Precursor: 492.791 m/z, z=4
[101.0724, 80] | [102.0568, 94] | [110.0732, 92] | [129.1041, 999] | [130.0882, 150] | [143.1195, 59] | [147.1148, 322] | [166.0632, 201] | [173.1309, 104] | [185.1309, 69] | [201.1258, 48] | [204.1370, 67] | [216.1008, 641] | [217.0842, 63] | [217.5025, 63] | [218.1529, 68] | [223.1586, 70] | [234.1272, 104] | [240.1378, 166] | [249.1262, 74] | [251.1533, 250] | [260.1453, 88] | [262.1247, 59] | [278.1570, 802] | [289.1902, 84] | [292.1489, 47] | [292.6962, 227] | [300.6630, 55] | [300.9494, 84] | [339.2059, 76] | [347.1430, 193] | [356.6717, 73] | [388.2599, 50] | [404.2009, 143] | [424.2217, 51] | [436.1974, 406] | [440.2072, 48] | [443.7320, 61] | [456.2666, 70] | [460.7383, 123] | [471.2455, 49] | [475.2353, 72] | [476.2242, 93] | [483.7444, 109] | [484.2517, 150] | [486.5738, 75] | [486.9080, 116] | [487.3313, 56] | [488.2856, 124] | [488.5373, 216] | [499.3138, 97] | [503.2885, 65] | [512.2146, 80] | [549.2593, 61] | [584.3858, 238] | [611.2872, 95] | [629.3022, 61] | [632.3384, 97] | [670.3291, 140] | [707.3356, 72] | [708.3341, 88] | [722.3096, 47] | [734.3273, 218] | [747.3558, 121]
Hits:
* EKNTEQLKPSTKPAAVVK (90%)
Elemental formula: C86H150N24O28
Calculated mass: 1967.1051 Da
Cleavages seen: 5 of 17
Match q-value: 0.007
Protein match: DEAD/DEAH box helicase (RAK27_08325, A0AAW9K1C6)
Location: 392-409
Taxon: Carnobacterium maltaromaticum
Neutral mass: 1967.135 Da
Annotation: y1-H2O (129.1041); y1 (147.1148); y6 (584.3858); y6^2+ (292.6962); p-NH3^4+ (488.5373); b2-H2O (240.1378); y1-NH3 (130.0882); p-H2O^4+ (488.2856); y3^2+ (173.1309); y10^2+ (499.3138); a1 (102.0568); immonium Q (101.0724); b6-H2O^2+ (356.6717); y5 (487.3313)
Looks chimeric with: QDREVTDEDVAAK, charge 3, m/z 492.58; its peaks: y2 (218.1529); y3 (289.1902); y4 (388.2599); y5 (503.2885); y6 (632.3384)

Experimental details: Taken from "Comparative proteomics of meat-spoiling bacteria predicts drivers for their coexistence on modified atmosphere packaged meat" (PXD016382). Experimental condition: material: bacterial cells; medium: meat simulation medium; time: exponential growth phase. Digestion of the proteins employed trypsin. Fragmentation: HCD; instrument: Q Exactive HF-X.